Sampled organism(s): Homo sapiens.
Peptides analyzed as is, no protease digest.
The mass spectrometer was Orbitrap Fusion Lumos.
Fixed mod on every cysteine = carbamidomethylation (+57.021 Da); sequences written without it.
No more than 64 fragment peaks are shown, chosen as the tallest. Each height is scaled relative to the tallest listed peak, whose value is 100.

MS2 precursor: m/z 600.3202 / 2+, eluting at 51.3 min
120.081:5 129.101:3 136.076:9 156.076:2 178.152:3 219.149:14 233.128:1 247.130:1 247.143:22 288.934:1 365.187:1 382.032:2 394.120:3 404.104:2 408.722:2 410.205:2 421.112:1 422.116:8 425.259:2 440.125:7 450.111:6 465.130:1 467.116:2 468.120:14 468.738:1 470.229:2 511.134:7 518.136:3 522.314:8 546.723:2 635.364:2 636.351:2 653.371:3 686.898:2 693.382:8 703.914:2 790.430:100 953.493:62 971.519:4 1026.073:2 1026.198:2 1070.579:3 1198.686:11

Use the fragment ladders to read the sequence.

The precursor ion at m/z 600.3202 carries charge 2+, so its neutral mass is 1198.626 Da.

The y-ion series, read from the C-terminus, with a start of 19.018 (water plus a proton):
y1 156.076: +137.058 = H
y3 425.259: +269.183 = a gap that could be L/I + R
y4 522.314: +97.055 = P
y5 636.351: +114.037 = N
y6 693.382: +57.031 = G
y7 790.430: +97.048 = P
y8 953.493: +163.063 = Y
How far from the last y ion to MH+? 246.14 = a gap that could be F + V

b ions in order from the N-terminus, measured from a proton (1.007):
b2 247.143: +246.136 = a gap that could be F + V
b3 410.205: +163.062 = Y

From these steps alone: [246.136]YPGNP[269.183]H.

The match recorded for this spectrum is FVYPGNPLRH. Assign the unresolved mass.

FV accounts for the 246.136 gap (calc. 246.137).
LR accounts for the 269.183 gap (calc. 269.185).
Peptide mass: 1198.625 Da (calculated).

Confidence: confident
Interpreted peaks: 120.081 imm(F); 136.076 imm(Y); 156.076 y1+; 219.149 a2+; 247.143 b2+; 410.205 b3+; 425.259 y3+; 468.738 y8-NH3++; 522.314 y4+; 635.364 internal-PGNPLR; 636.351 y5+; 693.382 y6+; 790.430 y7+; 953.493 y8+